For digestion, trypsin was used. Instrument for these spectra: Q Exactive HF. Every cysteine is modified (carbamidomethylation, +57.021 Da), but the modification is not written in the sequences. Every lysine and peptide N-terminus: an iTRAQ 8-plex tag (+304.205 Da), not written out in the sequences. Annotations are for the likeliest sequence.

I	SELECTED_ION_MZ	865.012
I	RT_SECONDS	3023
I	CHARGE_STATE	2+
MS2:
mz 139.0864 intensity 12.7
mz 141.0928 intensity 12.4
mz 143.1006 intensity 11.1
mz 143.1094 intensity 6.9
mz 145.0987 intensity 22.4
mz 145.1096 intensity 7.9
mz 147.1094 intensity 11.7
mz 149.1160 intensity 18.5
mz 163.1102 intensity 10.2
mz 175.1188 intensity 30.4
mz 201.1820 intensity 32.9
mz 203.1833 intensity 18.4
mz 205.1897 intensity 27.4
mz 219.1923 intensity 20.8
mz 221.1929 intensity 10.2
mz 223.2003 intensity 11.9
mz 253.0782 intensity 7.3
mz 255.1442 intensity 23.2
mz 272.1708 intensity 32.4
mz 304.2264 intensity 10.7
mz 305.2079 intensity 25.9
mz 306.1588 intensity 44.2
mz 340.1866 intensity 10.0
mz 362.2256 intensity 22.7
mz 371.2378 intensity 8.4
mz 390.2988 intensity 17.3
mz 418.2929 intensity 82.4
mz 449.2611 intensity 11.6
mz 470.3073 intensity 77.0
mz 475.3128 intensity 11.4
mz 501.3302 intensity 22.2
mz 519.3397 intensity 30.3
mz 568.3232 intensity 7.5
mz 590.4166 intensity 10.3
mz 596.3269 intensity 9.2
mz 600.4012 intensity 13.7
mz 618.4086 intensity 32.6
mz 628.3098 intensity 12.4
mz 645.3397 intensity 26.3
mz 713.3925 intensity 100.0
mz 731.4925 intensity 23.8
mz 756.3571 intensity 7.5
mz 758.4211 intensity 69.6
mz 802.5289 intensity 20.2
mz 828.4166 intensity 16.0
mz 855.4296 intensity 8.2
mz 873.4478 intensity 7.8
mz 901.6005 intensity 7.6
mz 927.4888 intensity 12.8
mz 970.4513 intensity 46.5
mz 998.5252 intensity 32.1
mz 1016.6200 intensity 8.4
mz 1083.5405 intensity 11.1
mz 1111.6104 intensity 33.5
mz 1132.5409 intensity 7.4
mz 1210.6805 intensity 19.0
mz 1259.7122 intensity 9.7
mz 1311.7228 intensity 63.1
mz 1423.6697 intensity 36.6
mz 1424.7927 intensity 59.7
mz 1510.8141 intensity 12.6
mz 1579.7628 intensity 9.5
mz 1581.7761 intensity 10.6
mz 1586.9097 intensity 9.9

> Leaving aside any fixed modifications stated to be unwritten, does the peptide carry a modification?
No modifications to list.

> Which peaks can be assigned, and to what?
175.12 [y1], 255.14 [y2-17], 272.17 [y2], 371.24 [y3], 390.30 [a1], 418.29 [b1], 470.31 [y4], 501.33 [b2-18], 519.34 [b2], 590.42 [a3], 600.40 [b3-18], 618.41 [b3], 713.39 [y7], 731.49 [b4], 802.53 [b5], 828.42 [y8], 901.60 [b6], 927.49 [y9], 998.53 [y10], 1016.62 [b7], 1111.61 [y11], 1210.68 [y12], 1259.71 [b10], 1311.72 [y13]

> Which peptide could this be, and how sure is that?
LTVIAVDGADVVPR - near certain, 99%

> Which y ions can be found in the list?
y1, y2, y3, y4, y7, y8, y9, y10, y11, y12 and y13.